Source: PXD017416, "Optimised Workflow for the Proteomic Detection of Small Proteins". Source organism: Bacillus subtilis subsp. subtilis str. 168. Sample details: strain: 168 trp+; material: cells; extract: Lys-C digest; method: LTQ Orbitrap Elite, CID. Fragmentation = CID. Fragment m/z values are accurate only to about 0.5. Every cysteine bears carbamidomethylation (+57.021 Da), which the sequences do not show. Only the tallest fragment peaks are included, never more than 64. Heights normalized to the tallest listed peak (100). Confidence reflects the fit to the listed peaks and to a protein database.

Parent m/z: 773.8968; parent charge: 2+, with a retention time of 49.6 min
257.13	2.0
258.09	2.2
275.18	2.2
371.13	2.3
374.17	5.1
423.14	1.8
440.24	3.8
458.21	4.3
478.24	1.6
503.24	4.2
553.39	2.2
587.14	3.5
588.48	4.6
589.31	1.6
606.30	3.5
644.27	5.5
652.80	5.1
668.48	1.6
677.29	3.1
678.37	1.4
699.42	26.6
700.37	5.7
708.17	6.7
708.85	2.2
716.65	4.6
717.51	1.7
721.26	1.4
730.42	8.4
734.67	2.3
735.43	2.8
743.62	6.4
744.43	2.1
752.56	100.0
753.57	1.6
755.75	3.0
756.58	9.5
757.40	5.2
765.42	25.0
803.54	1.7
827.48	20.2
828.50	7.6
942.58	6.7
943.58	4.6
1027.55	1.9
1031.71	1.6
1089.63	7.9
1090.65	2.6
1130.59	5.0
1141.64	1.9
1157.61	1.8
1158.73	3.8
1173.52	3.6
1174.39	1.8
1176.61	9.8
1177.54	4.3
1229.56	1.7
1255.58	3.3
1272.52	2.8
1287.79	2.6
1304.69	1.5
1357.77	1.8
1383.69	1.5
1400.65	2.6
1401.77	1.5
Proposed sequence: (+43.01)-AQQSFDKPVEVQK
Estimated probability: 90%
Other contenders: none
Formula: C67H107N19O23 | Precursor mass error: +0.2 ppm | Share of listed intensity explained: 39% | Bond coverage: 10 of 12 | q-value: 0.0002 | From protein: Dihydrolipoyllysine-residue succinyltransferase component of 2-oxoglutarate dehydrogenase complex (odhB, P16263) | Neutral mass: 1545.779 Da | Order taken from the database: A1-Q2, P8-V9
Ion assignments: 699.42 y6, 827.48 y7, 1176.61 y10, 1089.63 y9, 828.50 y7 isotope, 942.58 y8, 700.37 y6 isotope, 652.80 y11++, 374.17 y3, 943.58 y8 isotope, 458.21 b4, 1177.54 y10 isotope, 503.24 y4, 1158.73 y10-H2O, 440.24 b4-H2O, 1173.52 b10, 1255.58 b11-NH3, 1272.52 b11, 1090.65 y9 isotope, 1400.65 b12, 371.13 b3, 258.09 y2-NH3, 275.18 y2, 257.13 y2-H2O, 1174.39 b10 isotope, 1401.77 b12 isotope, 1383.69 b12-NH3